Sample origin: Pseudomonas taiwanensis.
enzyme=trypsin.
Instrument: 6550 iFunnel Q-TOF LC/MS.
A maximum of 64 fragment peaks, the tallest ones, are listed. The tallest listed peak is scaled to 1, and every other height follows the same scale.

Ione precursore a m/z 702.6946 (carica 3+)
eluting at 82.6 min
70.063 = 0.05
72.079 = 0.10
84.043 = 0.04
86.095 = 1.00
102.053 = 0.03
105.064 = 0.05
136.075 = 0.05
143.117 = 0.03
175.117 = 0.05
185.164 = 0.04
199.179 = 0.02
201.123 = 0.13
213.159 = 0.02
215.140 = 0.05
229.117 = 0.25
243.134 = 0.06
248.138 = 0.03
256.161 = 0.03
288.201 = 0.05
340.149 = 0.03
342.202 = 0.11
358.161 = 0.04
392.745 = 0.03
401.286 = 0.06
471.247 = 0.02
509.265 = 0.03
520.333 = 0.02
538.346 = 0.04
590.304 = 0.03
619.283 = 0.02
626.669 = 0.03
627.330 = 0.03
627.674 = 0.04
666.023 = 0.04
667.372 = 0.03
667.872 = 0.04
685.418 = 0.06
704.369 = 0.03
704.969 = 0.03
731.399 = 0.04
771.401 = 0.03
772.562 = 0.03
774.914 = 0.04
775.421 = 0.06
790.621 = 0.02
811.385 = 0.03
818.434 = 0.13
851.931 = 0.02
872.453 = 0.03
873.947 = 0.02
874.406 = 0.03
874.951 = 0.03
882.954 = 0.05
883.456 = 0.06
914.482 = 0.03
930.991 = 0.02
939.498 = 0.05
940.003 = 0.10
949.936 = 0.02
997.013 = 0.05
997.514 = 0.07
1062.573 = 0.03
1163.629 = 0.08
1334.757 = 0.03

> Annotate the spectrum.
72.079,imm V
86.095,imm L/I
136.075,imm Y
175.117,y1
201.123,a2
215.140,int. IT
229.117,b2
243.134,int. LE
288.201,y2
340.149,int. DLE-18
342.202,b3
358.161,int. DLE
392.745,y6^2+
401.286,y3
471.247,b4
520.333,y4-18
538.346,y4
626.669,y16^3+
667.372,y11^2+
667.872,y11^2+ isotope
685.418,y5
731.399,y12^2+
774.914,y13^2+
775.421,y13^2+ isotope
818.434,y14^2+
873.947,y15-18^2+
882.954,y15^2+
883.456,y15^2+ isotope
930.991,y16-17^2+
939.498,y16^2+
940.003,y16^2+ isotope
997.013,y17^2+
997.514,y17^2+ isotope
1062.573,y8
1163.629,y9

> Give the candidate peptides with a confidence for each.
IDLESSQGITDYVFHLLR
Match probability: 0.99
Other contenders: none